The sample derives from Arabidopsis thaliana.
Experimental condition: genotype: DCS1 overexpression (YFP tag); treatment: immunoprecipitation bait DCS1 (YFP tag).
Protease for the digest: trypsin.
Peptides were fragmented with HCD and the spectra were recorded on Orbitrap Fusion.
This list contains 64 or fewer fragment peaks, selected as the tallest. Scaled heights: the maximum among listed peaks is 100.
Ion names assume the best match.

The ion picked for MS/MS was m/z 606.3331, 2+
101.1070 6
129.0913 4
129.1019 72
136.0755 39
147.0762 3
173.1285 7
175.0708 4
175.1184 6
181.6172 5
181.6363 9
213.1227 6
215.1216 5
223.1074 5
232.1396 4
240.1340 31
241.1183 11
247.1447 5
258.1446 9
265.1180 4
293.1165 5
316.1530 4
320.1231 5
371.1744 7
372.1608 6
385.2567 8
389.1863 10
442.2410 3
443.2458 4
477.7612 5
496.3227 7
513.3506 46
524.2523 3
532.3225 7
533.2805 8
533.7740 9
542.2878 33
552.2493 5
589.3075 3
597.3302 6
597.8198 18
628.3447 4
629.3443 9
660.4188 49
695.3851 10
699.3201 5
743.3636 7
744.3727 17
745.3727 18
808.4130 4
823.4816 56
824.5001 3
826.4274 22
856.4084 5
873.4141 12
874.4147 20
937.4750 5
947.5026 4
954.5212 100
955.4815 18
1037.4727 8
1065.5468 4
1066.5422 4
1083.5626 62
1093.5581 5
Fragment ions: a1 (101.1070), y1-H2O (129.1019), Y immonium (136.0755), b2-H2O (240.1340), b2-NH3 (241.1183), b2 (258.1446), b3-H2O (371.1744), b3-NH3 (372.1608), b3 (389.1863), y7(2+) (477.7612), y4-NH3 (496.3227), y4 (513.3506), a4 (524.2523), b8(2+) (533.2805), y8-NH3(2+) (533.7740), y8(2+) (542.2878), b4 (552.2493), precursor-H2O(2+) (597.3302), precursor-NH3(2+) (597.8198), y5 (660.4188), b5 (699.3201), y6 (823.4816), y7 (954.5212), b8 (1065.5468), y8-NH3 (1066.5422), y8 (1083.5626)
Possible sequences: {"KEMYFPIRK": "confident"}
Mods: none
Formula: C57H90N14O13S
Monoisotopic mass: 1210.6533 Da
Precursor mass error: -1.3 ppm
Bond coverage: 6 of 8
Measured neutral mass: 1210.652 Da
Order not shown by the fragments: P6-R8